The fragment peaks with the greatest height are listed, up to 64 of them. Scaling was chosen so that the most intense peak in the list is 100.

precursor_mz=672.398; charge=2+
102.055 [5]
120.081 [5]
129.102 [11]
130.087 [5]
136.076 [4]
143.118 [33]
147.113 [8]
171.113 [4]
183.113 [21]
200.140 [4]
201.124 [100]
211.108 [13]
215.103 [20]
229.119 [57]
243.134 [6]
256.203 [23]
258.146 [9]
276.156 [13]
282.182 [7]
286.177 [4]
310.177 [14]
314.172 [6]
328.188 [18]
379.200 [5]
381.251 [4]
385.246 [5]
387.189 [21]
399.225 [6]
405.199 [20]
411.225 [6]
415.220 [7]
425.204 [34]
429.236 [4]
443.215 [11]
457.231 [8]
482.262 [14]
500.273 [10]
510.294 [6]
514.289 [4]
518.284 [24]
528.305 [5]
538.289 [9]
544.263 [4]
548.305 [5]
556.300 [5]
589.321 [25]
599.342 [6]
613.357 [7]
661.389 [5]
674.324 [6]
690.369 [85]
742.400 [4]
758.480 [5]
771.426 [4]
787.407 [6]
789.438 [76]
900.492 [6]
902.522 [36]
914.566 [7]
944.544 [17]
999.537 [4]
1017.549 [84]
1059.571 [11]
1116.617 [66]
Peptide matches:
1) [Acetyl]-LATEKKIIEEK [0.90]
Molecular formula: C60H106N14O20
Monoisotopic mass: 1342.7708 Da
Share of listed intensity explained: 17%
Precursor neutral mass: 1342.781 Da
Explained peaks: 518.284 [y4], 387.189 [y3-18], 405.199 [y3], 328.188 [b3], 310.177 [b3-18], 276.156 [y2], 129.102 [y1-18], 500.273 [y4-18], 258.146 [y2-18], 147.113 [y1], 457.231 [b4], 613.357 [y5-18], 599.342 [b10^2], 102.055 [Imm-E], 130.087 [y1-17], 429.236 [a4]

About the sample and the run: Origin (species): Borreliella burgdorferi. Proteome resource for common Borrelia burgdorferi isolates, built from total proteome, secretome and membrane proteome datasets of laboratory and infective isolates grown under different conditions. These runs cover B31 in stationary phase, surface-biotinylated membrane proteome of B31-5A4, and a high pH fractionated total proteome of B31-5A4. Sample conditions: run type: fraction series; strain: B31-5A4; extract: total proteome, high pH reversed-phase fractionation; fraction: fraction 9.